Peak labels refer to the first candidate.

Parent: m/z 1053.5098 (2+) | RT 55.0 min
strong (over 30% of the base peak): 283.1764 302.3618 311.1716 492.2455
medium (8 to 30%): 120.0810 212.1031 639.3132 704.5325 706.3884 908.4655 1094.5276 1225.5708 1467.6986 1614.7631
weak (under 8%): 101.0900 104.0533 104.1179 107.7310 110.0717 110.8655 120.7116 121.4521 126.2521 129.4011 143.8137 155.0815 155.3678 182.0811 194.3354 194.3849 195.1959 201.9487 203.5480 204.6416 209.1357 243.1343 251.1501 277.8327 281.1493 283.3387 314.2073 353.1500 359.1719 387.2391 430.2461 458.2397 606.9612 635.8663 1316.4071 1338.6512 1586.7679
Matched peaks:
182.0811  y1
281.1493  y2
492.2455  y5
639.3132  y6
251.1501  b2
706.3884  b7
908.4655  b9
1094.5276  b11
1225.5708  b12
1338.6512  b13
1467.6986  b14
1614.7631  b15
1586.7679  a15
155.0815  PG internal
212.1031  PGG internal
243.1343  IE internal
311.1716  PGGV internal
359.1719  VMAG internal
104.0533  imm M
110.0717  imm H
120.0810  imm F
Rank 1: LHGLADVMAGEMIEFPGGVY [near certain]
PTMs: none; Molecular formula: C95H144N22O28S2; Theoretical neutral mass: 2104.9962 Da; Precursor error: +4.2 ppm; Matched intensity: 58%; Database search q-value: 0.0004; Species: Legionella pneumophila; Measured neutral mass: 2105.005 Da; Termini: one end was not made by the enzyme; Residues the ladder does not order: L1-H2, G3-V7, M8-A9, G10-E11, P16-G18

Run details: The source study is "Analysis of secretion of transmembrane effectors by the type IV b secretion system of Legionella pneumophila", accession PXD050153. The sample analysed here came from Legionella pneumophila. Protein digestion was performed with trypsin. Fragmentation was carried out by HCD, with Q Exactive as the instrument.